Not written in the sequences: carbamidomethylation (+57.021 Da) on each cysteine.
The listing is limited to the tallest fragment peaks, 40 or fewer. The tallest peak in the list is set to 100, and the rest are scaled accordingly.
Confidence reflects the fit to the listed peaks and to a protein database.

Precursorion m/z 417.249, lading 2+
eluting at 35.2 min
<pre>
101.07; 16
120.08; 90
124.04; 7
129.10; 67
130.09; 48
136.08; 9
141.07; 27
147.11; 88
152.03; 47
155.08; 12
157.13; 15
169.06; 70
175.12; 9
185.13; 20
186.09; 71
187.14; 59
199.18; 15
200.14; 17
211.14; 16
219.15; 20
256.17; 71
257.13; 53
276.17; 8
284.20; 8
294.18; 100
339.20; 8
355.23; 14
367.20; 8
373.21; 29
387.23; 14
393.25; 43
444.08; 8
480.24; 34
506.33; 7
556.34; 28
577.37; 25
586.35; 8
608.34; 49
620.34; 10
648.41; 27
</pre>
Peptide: GQAAIVFK - 0.99
Modified residues: none; Elemental formula: C39H64N10O10; Monoisotopic mass: 832.4807 Da; Matched intensity: 66%; From protein: D-galactose/methyl-galactoside binding periplasmic protein MglB (mglB, A0A0B7GP39); Position in protein: 286-293; Observed mass: 832.483 Da; Residues whose order the peaks leave open: G1-Q2
Explained peaks:
<pre>
101.07; 16 imm Q
120.08; 90 imm F
124.04; 7 unassigned
129.10; 67 y1-H2O+
130.09; 48 y1-NH3+
136.08; 9 unassigned
141.07; 27 unassigned
147.11; 88 y1+
152.03; 47 unassigned
155.08; 12 unassigned
157.13; 15 internal AI-CO
169.06; 70 b2-NH3+
175.12; 9 unassigned
185.13; 20 internal AI
186.09; 71 b2+
187.14; 59 unassigned
199.18; 15 unassigned
200.14; 17 unassigned
211.14; 16 unassigned
219.15; 20 unassigned
256.17; 71 internal AAI
257.13; 53 b3+
276.17; 8 y2-H2O+
284.20; 8 internal AIV
294.18; 100 y2+
339.20; 8 unassigned
355.23; 14 internal AAIV
367.20; 8 unassigned
373.21; 29 unassigned
387.23; 14 unassigned
393.25; 43 y3+
444.08; 8 unassigned
480.24; 34 unassigned
506.33; 7 y4+
556.34; 28 unassigned
577.37; 25 y5+
586.35; 8 unassigned
608.34; 49 unassigned
620.34; 10 unassigned
648.41; 27 y6+
</pre>

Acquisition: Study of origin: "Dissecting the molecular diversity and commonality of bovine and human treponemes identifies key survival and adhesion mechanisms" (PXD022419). Sample conditions: material: cell pellet. Digestion: trypsin. Instrument = Q Exactive.